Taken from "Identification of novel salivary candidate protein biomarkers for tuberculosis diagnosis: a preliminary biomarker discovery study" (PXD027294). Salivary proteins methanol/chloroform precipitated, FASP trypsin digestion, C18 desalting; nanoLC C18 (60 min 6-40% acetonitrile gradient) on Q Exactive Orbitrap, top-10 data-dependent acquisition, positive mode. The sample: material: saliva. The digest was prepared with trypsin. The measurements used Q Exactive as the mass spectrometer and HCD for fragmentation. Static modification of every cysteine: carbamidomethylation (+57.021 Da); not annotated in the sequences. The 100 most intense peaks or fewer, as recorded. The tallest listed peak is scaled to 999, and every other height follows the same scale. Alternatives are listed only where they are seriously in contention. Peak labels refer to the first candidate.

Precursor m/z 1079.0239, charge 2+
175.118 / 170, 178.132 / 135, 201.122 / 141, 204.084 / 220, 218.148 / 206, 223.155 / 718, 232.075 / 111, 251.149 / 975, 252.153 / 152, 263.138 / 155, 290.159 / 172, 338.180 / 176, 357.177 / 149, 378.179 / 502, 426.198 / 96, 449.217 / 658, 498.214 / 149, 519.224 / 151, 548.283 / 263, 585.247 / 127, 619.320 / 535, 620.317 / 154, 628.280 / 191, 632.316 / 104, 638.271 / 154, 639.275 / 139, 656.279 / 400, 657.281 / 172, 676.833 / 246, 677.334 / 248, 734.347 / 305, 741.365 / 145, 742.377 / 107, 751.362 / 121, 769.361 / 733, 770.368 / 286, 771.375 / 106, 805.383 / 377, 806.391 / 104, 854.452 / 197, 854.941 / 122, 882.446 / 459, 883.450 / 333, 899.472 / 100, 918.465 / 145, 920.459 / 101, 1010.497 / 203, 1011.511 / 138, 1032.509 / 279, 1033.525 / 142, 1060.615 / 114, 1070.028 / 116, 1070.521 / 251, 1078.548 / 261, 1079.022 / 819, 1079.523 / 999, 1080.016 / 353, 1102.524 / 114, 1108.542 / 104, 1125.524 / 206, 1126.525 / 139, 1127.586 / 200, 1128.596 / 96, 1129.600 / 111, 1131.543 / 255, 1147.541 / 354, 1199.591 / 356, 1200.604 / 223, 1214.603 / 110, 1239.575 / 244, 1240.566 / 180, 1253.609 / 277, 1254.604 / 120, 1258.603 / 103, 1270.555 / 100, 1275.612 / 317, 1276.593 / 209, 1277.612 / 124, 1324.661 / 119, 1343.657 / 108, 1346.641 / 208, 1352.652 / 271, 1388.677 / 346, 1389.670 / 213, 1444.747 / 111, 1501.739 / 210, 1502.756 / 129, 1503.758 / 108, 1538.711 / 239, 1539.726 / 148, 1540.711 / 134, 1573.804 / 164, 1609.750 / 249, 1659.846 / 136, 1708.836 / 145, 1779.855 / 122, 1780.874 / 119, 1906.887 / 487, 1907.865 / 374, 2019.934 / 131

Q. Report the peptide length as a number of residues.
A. Residues: 20.

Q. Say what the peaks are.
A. 218.15 [y2], 378.18 [y3], 449.22 [y4], 548.28 [y5], 619.32 [y6], 734.35 [y7], 805.38 [y8], 918.47 [y9], 1032.51 [y10], 1147.54 [y11], 1275.61 [y12], 1388.68 [y13], 1501.74 [y14], 1659.85 [y16], 1906.89 [y18], 251.15 [b2], 338.18 [b3], 498.21 [b4], 585.25 [b5], 656.28 [b6], 769.36 [b7], 882.45 [b8], 1010.50 [b9], 1125.52 [b10], 1239.58 [b11], 1352.65 [b12], 676.83 [b12++], 1538.71 [b14], 1609.75 [b15], 1708.84 [b16], 1779.86 [b17], 201.12 [y2-NH3], 638.27 [b6-H2O], 751.36 [b7-H2O], 223.16 [a2], 628.28 [a6], 741.37 [a7], 854.45 [a8], 1324.66 [a12], 1070.03 [parent-H2O++], 1070.52 [parent-NH3++], 1079.02 [parent++], 232.08 [int AC], 357.18 [int LQD], 252.15 [b2 M+1], 657.28 [b6 M+1], 677.33 [b12++ M+1], 770.37 [b7 M+1], 771.38 [b7 M+2], 806.39 [y8 M+1], 883.45 [b8 M+1], 1079.52 [parent++ M+1], 1080.02 [parent++ M+2], 1126.53 [b10 M+1], 1389.67 [y13 M+1], 1539.73 [b14 M+1]

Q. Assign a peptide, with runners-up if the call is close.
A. HLSCSALLQDNIADAVACAK
Confidence: near certain

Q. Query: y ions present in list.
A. y2, y3, y4, y5, y6, y7, y8, y9, y10, y11, y12, y13, y14, y16 and y18.